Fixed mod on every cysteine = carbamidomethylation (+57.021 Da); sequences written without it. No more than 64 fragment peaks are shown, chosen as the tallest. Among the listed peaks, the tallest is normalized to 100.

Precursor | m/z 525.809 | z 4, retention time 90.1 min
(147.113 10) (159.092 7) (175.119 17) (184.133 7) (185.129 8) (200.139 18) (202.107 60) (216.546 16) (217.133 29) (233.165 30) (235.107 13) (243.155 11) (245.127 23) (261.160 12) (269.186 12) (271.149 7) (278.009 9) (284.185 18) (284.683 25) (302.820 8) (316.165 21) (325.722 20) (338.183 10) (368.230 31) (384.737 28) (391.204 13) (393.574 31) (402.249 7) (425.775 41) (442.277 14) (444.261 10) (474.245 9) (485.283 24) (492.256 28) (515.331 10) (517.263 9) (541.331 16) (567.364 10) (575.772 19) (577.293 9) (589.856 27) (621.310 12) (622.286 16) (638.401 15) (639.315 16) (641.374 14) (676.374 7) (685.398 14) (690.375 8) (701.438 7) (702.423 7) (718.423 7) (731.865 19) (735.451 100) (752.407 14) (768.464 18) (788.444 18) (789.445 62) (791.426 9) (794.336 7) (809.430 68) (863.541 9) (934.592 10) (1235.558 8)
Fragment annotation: 175.119 -> y1 | 442.277 -> y4 | 638.401 -> y6 | 735.451 -> y7 | 368.230 -> y7²⁺ | 863.541 -> y8 | 934.592 -> y9 | 541.331 -> y10²⁺ | 589.856 -> y11²⁺ | 393.574 -> y11³⁺ | 391.204 -> b4 | 492.256 -> b5 | 752.407 -> b7 | 809.430 -> b8 | 718.423 -> y7-NH3 | 474.245 -> b5-H2O | 621.310 -> b6-H2O | 791.426 -> b8-H2O | 316.165 -> int. PFA | 338.183 -> int. VHT | 444.261 -> int. PFAK
Match: [Delta:H(2)C(2)]-AGVHTFLGIPFAKPPVGPLR
Estimated confidence: 0.75
Precursor neutral mass: 2099.207 Da

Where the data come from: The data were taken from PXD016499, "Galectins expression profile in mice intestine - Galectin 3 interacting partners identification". Source species: Mus musculus. Sample conditions: strain: C57BL/6; material: jejunum enterocytes. The proteins had been digested by trypsin. Fragmentation by HCD.